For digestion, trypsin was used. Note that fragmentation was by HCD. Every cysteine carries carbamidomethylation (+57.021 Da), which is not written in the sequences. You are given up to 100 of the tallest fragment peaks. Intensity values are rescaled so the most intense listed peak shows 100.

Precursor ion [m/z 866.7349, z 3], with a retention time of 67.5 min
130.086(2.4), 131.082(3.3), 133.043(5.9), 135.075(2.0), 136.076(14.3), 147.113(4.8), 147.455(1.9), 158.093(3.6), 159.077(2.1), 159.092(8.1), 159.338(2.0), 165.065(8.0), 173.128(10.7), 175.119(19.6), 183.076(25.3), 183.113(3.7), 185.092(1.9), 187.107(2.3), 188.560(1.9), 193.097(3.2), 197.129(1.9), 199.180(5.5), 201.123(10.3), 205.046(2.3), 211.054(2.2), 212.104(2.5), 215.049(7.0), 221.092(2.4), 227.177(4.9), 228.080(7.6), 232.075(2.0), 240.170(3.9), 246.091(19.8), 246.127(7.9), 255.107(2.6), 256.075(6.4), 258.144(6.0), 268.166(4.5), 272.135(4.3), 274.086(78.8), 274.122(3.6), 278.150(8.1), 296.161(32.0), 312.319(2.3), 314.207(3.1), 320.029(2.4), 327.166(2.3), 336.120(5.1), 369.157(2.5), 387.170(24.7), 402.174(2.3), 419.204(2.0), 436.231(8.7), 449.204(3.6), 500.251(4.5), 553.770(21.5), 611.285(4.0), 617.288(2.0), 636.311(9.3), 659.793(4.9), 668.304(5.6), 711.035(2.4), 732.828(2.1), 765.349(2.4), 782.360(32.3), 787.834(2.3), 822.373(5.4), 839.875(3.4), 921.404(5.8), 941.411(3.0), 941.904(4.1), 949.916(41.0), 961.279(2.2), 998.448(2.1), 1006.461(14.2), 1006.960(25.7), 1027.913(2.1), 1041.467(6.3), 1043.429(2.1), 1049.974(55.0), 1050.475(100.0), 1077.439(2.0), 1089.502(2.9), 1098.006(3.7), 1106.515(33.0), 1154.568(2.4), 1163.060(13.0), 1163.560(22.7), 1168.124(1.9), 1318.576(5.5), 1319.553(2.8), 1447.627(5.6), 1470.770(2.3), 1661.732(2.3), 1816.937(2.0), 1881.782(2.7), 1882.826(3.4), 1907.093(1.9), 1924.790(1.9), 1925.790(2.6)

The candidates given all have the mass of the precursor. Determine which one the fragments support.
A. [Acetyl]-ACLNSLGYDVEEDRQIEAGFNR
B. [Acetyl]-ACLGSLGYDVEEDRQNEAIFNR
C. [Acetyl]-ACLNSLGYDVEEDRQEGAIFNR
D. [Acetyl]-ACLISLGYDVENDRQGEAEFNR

Answer: D

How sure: confident, 99%
Fragment matches: immonium C(cam) (133.043), immonium Y (136.076), y1-NH3+ (158.093), internal IS-CO (173.128), y1+ (175.119), internal IS-H2O (183.113), internal GY-CO (193.097), internal LI-CO (199.180), internal IS (201.123), internal GY (221.092), internal LI (227.177), a2+ (246.091), internal CL-CO (246.127), b2-H2O+ (256.075), internal SLG (258.144), y2-NH3+ (272.135), b2+ (274.086), internal CL (274.122), internal LIS (314.207), internal GYD (336.120), b3-H2O+ (369.157), b3+ (387.170), y3-NH3+ (419.204), y3+ (436.231), internal LGYD (449.204), b4+ (500.251), y9++ (553.770), y10++ (611.285), y5+ (636.311), y11-NH3++ (659.793), y11++ (668.304), y12++ (732.828), y6+ (765.349), y13++ (782.360), y7+ (822.373), y14++ (839.875), y15++ (921.404), y16-NH3++ (941.411), y16-NH3++ isotope (941.904), y16++ (949.916), y17++ (1006.461), y17++ isotope (1006.960), y18-NH3++ (1041.467), y18++ (1049.974), y18++ isotope (1050.475), y9-NH3+ (1089.502), y19-NH3++ (1098.006), y20++ (1163.060), y20++ isotope (1163.560), y11-NH3+ (1318.576), y12-NH3+ (1447.627), y16-NH3+ (1881.782)